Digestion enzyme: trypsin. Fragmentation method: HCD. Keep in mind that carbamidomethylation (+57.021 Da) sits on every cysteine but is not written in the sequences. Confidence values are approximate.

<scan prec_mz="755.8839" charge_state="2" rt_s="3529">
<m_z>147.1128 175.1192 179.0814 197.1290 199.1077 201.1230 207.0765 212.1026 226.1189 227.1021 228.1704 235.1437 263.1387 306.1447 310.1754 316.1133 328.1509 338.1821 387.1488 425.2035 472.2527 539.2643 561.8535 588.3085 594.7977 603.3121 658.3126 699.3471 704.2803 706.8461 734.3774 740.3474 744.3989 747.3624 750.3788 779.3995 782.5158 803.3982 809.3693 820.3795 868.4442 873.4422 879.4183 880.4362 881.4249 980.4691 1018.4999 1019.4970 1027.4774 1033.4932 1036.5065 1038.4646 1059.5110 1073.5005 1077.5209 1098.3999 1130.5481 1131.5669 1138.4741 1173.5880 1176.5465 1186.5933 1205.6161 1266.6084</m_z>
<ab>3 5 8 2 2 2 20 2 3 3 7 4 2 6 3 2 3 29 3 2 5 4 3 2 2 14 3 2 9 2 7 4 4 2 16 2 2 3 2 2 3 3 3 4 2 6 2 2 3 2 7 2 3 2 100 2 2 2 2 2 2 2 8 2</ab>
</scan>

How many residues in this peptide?
12 residues long.

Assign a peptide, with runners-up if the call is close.
- [+43.0058]-YVKPTEPVTDYR 99%

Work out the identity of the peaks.
  175.1192 y1
  338.1821 y2
  750.3788 y6
  879.4183 y7
  980.4691 y8
  1077.5209 y9
  539.2643 y9^2+
  1205.6161 y10
  603.3121 y10^2+
  207.0765 b1
  306.1447 b2
  1173.5880 b10
  1059.5110 y9-18
  594.7977 y10-17^2+
  179.0814 a1
  747.3624 parent-17^2+
  197.1290 int PV
  199.1077 int PT
  201.1230 int VT
  227.1021 int EP
  228.1704 int VK
  328.1509 int PTE
  425.2035 int PTEP

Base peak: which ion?
The signal at m/z 1077.5209 corresponds to y9, namely the last 9 residues (PTEPVTDYR), charge 1+.

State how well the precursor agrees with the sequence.
Error +4.6 ppm vs. calculated m/z 755.8805.

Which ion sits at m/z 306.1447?
At m/z 306.1447: b2, corresponding to the first 2 residues (YV), charge 1+.